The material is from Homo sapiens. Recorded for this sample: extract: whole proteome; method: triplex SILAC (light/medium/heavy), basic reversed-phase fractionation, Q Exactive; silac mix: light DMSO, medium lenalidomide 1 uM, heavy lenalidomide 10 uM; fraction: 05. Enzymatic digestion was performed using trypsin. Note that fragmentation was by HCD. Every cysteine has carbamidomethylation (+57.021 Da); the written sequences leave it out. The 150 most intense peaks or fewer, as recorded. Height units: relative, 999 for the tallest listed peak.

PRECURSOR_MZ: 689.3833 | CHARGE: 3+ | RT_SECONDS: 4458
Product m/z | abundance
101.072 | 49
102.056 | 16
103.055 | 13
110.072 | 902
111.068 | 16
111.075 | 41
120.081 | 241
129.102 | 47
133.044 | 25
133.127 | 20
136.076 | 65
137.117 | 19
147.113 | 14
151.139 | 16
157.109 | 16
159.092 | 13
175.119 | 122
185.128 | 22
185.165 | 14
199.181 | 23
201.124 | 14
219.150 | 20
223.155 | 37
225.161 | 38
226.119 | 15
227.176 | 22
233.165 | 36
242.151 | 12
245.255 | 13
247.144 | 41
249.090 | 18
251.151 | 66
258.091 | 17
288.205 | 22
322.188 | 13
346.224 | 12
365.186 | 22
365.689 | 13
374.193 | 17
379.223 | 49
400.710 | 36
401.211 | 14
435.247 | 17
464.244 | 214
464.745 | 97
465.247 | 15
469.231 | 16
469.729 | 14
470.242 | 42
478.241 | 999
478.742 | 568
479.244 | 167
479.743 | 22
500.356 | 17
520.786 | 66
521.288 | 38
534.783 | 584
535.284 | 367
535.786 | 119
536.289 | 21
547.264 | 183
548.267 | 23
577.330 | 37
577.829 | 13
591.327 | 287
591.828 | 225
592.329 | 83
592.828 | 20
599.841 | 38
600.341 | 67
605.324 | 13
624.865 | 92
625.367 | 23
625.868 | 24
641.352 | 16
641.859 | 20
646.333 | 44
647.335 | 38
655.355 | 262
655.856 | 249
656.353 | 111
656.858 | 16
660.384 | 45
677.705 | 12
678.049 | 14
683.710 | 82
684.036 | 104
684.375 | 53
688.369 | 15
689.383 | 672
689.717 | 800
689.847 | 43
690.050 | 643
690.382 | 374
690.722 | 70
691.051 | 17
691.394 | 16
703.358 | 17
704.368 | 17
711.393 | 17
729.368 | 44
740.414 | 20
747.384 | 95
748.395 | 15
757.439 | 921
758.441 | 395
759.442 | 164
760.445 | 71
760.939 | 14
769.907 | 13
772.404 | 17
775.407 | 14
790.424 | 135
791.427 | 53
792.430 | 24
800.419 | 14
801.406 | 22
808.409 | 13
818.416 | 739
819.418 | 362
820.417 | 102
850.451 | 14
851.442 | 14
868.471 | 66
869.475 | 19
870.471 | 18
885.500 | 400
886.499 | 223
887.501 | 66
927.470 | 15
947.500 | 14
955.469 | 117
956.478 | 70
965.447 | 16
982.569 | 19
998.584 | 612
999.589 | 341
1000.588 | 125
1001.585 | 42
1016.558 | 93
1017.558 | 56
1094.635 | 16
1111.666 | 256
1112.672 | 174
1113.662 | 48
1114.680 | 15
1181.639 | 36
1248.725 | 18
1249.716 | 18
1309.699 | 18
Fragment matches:
101.072 imm. Q
110.072 imm. H
111.075 imm. H iso1
120.081 imm. F
133.044 imm. C(cam)
157.109 y1-H2O
175.119 y1
199.181 int LL-CO
201.124 int VT
223.155 int HL-CO
226.119 int QP
227.176 int LL
242.151 int LQ
251.151 int HL
258.091 int PC
288.205 y2
322.188 y5-NH3²⁺
365.186 b7-H2O²⁺
365.689 b7-H2O²⁺ iso1
374.193 b7²⁺
379.223 y6²⁺
400.710 b8-H2O²⁺
401.211 b8-H2O²⁺ iso1
469.231 b9-H2O²⁺
469.729 b9-H2O²⁺ iso1
470.242 int PCLV
478.241 b9²⁺
478.742 b9²⁺ iso1
479.244 b9²⁺ iso2
479.743 b9²⁺ iso3
500.356 y4
534.783 b10²⁺
535.284 b10²⁺ iso1
535.786 b10²⁺ iso2
536.289 b10²⁺ iso3
547.264 b5
548.267 b5 iso1
591.327 b11²⁺
591.828 b11²⁺ iso1
592.329 b11²⁺ iso2
592.828 b11²⁺ iso3
624.865 y10²⁺
625.367 y10²⁺ iso1
625.868 y10²⁺ iso2
646.333 b6
647.335 b6 iso1
655.355 b12²⁺
655.856 b12²⁺ iso1
656.353 b12²⁺ iso2
656.858 b12²⁺ iso3
660.384 y5
683.710 p-NH3³⁺
689.383 p³⁺
689.717 p³⁺ iso1
690.050 p³⁺ iso2
690.382 p³⁺ iso3
729.368 b7-H2O
740.414 y6-NH3
747.384 b7
757.439 y6
758.441 y6 iso1
759.442 y6 iso2
760.445 y6 iso3
790.424 a8
791.427 a8 iso1
792.430 a8 iso2
818.416 b8
819.418 b8 iso1
820.417 b8 iso2
868.471 y7-NH3
869.475 y7-NH3 iso1
870.471 y7-NH3 iso2
885.500 y7
886.499 y7 iso1
887.501 y7 iso2
955.469 b9
956.478 b9 iso1
998.584 y8
999.589 y8 iso1
1000.588 y8 iso2
1001.585 y8 iso3
1094.635 y9-NH3
1111.666 y9
1112.672 y9 iso1
1181.639 b11
1248.725 y10
1309.699 b12
First choice: RAFGDVTAHLLQPCLVLR 0.99
Mods: only the fixed ones
Chemical formula: C92H152N28O24S
Calculated mass: 2065.1255 Da
Precursor error: +1.2 ppm
Explained intensity: 88%
From protein: Unhealthy ribosome biogenesis protein 2 homolog (URB2, Q14146)
Taxon: Homo sapiens
Neutral mass: 2065.128 Da
Order taken from the database: R1-D5, L15-V16